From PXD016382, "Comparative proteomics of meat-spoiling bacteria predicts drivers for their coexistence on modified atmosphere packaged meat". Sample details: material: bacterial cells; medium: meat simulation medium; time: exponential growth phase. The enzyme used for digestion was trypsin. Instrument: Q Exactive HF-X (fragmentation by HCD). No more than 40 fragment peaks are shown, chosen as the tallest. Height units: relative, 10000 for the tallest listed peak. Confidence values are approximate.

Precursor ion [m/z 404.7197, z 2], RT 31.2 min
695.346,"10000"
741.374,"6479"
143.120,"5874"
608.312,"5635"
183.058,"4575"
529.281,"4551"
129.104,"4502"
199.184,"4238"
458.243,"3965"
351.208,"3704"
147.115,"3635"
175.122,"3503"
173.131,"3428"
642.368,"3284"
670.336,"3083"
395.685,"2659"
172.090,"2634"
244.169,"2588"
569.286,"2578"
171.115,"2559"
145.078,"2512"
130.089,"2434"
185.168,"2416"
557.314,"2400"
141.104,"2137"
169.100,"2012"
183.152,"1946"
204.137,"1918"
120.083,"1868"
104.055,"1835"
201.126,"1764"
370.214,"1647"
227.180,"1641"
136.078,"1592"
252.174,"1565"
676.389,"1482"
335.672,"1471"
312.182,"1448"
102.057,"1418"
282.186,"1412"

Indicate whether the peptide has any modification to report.
No, none.

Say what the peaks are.
y1	147.115
y2	204.137
y3	351.208
y6	608.312
y7	695.346
b2	201.126
y1-H2O	129.104
y1-NH3	130.089
a2	173.131
imm E	102.057
imm F	120.083

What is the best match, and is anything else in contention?
1. ISGAEFGK 0.99

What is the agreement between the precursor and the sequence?
+15.0 ppm, based on a calculated m/z of 404.7136.